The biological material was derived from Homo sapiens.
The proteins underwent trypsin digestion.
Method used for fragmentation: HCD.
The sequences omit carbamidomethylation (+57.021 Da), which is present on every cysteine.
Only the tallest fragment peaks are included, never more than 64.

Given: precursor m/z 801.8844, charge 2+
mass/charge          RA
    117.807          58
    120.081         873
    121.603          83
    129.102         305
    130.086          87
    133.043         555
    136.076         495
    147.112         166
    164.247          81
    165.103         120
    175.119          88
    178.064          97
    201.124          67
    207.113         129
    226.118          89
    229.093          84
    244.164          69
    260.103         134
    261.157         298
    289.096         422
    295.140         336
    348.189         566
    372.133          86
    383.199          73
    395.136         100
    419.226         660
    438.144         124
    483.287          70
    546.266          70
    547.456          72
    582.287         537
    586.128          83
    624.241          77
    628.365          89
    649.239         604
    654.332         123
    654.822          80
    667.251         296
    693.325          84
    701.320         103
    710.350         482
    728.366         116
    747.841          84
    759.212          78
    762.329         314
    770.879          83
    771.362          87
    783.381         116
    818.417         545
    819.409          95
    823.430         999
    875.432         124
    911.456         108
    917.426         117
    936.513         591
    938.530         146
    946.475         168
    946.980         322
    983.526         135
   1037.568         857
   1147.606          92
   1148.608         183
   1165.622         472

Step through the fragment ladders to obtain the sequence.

At charge 2+, a precursor m/z of 801.8844 gives a neutral mass of 1601.754 Da.

Take water plus a proton (19.018) as the start and read the y series from the C-terminus:
y1 147.112: +128.094 = K
y2 261.157: +114.045 = N
y3 348.189: +87.032 = S
y4 419.226: +71.037 = A
y5 582.287: +163.061 = Y
y6 710.350: +128.063 = Q
y7 823.430: +113.080 = L/I
y8 936.513: +113.083 = L/I
y9 1037.568: +101.055 = T
y10 1165.622: +128.054 = Q
What remains between the final y ion and the whole peptide (MH+)? 437.14 = an open gap

From a start of one proton (1.007), the b ions read from the N-terminal end:
b? 438.144: +437.137 = an open gap
b? 667.251: +229.107 = a gap that could be Q + T

Reading, N- to C-terminus: <437.137>QTLLQYASNK (unresolved stretches are given as masses). L stands for leucine or isoleucine, which have the same mass.

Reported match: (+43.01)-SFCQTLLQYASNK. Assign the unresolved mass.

(+43.01)-SFC(+57.02) accounts for the 437.137 gap (calc. 437.137).
Calculated mass 1601.751 Da; observed 1601.754 Da.

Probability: 0.99
Interpreted peaks: 823.430 -> y(7), 120.081 -> F immonium, 1037.568 -> y(9), 419.226 -> y(4), 649.239 -> b(5)-H2O, 936.513 -> y(8), 348.189 -> y(3), 133.043 -> C(cam) immonium, 582.287 -> y(5), 136.076 -> Y immonium, 710.350 -> y(6), 1165.622 -> y(10), 289.096 -> internal-CQ, 762.329 -> b(6)-H2O, 129.102 -> y(1)-H2O, 261.157 -> y(2), 667.251 -> b(5), 1148.608 -> y(10)-NH3, 147.112 -> y(1), 260.103 -> b(2)-H2O, 438.144 -> b(3), 654.332 -> y(11)-H2O++, 1147.606 -> y(10)-H2O, 130.086 -> y(1)-NH3, 693.325 -> y(6)-NH3, 654.822 -> y(11)-NH3++